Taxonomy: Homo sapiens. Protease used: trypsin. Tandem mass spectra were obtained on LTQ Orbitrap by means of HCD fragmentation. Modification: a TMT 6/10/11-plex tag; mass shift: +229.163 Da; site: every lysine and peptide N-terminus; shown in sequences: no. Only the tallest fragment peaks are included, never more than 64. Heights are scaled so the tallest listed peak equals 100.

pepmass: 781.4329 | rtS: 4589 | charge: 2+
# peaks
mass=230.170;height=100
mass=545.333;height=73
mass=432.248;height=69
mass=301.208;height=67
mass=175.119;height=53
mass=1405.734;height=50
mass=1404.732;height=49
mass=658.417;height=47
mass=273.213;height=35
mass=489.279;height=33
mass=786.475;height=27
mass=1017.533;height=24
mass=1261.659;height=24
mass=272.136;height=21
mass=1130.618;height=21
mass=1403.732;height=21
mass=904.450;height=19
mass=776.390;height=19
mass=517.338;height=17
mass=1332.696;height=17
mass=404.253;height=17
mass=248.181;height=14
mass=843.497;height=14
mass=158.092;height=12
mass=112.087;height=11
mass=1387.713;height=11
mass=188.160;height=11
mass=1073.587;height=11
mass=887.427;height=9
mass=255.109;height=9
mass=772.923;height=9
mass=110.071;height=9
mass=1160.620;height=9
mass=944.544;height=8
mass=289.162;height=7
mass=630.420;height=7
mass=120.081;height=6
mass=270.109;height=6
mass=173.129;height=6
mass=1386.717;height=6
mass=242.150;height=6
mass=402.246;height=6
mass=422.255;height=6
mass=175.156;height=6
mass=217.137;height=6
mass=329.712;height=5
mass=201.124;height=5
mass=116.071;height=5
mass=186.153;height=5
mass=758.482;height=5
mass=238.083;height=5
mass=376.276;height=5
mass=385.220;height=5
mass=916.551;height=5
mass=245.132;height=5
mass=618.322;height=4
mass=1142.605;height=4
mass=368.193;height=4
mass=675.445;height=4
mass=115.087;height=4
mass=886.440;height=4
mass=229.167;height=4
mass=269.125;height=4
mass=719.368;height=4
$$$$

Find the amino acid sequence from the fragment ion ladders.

The 2+ precursor at m/z 781.4329 corresponds to a neutral mass of 1560.851 Da.

We read the y series from the C-terminus, starting from water plus a proton (19.018):
y1 175.119: +156.101 = R
y2 289.162: +114.043 = N
y3 402.246: +113.084 = L/I
y4 489.279: +87.033 = S
y5 618.322: +129.043 = E
y6 719.368: +101.046 = T
y7 776.390: +57.022 = G
y8 904.450: +128.060 = Q
y9 1017.533: +113.083 = L/I
y10 1130.618: +113.085 = L/I
y11 1261.659: +131.041 = M
What remains between the final y ion and the whole peptide (MH+)? 300.20 = A with the terminal +229.16

From the N-terminus, the b series, with one proton (1.007) as its origin:
b1 301.208: +300.201 = A with the terminal +229.16
b2 432.248: +131.040 = M
b3 545.333: +113.085 = L/I
b4 658.417: +113.084 = L/I
b5 786.475: +128.058 = Q
b6 843.497: +57.022 = G
b7 944.544: +101.047 = T
b8 1073.587: +129.043 = E
b9 1160.620: +87.033 = S
The gap from the last b ion to the whole peptide (MH+, less water) is 383.23, which corresponds to a gap, not read here

The matched peptide is AMLLQGTESLNR, calculated mass 1560.850 Da. These steps cannot tell L from I.

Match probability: 99%
Peak assignments: 175.119 = y1, 289.162 = y2, 402.246 = y3, 489.279 = y4, 618.322 = y5, 719.368 = y6, 776.390 = y7, 904.450 = y8, 1017.533 = y9, 1130.618 = y10, 1261.659 = y11, 301.208 = b1, 432.248 = b2, 545.333 = b3, 658.417 = b4, 786.475 = b5, 843.497 = b6, 944.544 = b7, 1073.587 = b8, 1160.620 = b9, 158.092 = y1-NH3, 272.136 = y2-NH3, 385.220 = y3-NH3, 886.440 = y8-H2O, 887.427 = y8-NH3, 1142.605 = b9-H2O, 273.213 = a1, 404.253 = a2, 517.338 = a3, 630.420 = a4, 758.482 = a5, 916.551 = a7, 772.923 = prec-NH3 2+, 173.129 = internal SL-CO, 201.124 = internal SL, 217.137 = internal ML-CO, 242.150 = internal LQ, 245.132 = internal ML, 112.087 = Imm-R-NH3, 230.170 = intact tag